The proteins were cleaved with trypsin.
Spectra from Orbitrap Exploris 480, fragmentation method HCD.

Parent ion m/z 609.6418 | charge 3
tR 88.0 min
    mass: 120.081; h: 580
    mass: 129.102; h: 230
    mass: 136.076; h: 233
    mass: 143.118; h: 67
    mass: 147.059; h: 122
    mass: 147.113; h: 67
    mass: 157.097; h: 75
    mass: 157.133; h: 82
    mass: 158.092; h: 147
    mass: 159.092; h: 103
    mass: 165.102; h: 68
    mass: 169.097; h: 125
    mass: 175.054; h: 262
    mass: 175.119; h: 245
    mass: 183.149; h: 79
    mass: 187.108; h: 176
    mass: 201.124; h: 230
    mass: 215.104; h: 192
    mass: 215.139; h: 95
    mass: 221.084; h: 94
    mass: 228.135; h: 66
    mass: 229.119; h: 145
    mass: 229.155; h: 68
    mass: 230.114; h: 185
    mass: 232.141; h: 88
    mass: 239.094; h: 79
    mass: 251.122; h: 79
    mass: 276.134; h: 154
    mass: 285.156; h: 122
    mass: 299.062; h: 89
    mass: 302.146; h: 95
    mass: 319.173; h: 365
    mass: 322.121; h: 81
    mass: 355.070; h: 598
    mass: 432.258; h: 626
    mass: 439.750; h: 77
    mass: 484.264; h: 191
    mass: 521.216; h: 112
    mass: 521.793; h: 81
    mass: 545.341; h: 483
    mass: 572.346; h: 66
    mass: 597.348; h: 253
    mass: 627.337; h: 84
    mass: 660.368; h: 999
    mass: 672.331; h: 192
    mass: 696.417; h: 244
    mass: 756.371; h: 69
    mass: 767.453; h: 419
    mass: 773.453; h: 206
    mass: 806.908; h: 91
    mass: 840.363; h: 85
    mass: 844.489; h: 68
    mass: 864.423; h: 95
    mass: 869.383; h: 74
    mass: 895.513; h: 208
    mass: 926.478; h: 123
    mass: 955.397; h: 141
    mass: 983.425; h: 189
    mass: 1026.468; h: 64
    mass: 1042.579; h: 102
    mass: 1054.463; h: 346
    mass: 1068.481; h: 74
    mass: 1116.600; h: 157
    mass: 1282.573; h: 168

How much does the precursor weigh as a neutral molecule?
In daltons, 1825.904, from (m/z − 1.00728) × 3.

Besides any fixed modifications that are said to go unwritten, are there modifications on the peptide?
None.

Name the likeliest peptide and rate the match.
1) VDLMDHGTNALDILSGR (almost certain, 99%)

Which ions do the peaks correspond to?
{"660.368": "y6", "432.258": "y4", "545.341": "y5", "319.173": "y3", "1054.463": "b10", "175.119": "y1", "201.124": "internal-LS", "773.453": "y7", "215.104": "b2", "983.425": "b9", "187.108": "a2", "1282.573": "b12", "1116.600": "y11", "158.092": "y1-NH3", "229.119": "internal-DL", "864.423": "y16^2+", "302.146": "y3-NH3", "806.908": "y15^2+", "232.141": "y2", "627.337": "y12^2+", "869.383": "b8", "844.489": "y8", "1026.468": "a10"}

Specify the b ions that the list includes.
b2, b8, b9, b10 and b12.

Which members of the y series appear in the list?
y1, y2, y3, y4, y5, y6, y7, y8, y11, y12, y15 and y16.